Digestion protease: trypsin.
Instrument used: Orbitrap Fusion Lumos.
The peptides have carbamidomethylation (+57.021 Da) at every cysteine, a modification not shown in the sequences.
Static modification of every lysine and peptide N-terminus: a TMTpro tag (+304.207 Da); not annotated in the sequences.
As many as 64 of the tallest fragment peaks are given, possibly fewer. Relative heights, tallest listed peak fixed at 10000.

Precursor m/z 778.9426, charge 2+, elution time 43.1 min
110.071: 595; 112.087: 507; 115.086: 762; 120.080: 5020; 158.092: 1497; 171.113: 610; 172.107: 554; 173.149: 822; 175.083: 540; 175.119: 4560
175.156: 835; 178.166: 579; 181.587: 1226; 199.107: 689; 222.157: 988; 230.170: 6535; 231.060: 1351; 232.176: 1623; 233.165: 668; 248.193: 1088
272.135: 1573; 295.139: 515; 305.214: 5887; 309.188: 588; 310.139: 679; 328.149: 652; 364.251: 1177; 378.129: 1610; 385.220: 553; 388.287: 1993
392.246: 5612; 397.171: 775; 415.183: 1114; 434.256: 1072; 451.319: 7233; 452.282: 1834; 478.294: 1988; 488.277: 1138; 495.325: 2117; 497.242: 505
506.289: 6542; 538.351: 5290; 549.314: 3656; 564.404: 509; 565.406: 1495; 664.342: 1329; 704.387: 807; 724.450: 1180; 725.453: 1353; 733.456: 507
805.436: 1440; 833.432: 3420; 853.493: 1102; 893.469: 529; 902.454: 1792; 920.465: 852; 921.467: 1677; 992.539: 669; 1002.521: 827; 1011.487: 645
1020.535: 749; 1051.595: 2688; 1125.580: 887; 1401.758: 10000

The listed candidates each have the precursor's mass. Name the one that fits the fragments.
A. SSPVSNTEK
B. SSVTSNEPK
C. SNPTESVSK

Answer C: SNPTESVSK.

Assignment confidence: 99%
Fragment ions:
| m/z | ion |
|---|---|
| 451.319 | y1 |
| 538.351 | y2 |
| 724.450 | y4 |
| 853.493 | y5 |
| 1051.595 | y7 |
| 392.246 | b1 |
| 506.289 | b2 |
| 704.387 | b4 |
| 833.432 | b5 |
| 920.465 | b6 |
| 488.277 | b2-H2O |
| 902.454 | b6-H2O |
| 364.251 | a1 |
| 478.294 | a2 |
| 805.436 | a5 |
| 310.139 | int PTE-H2O |
| 328.149 | int PTE |
| 415.183 | int PTES |
| 305.214 | cleaved tag |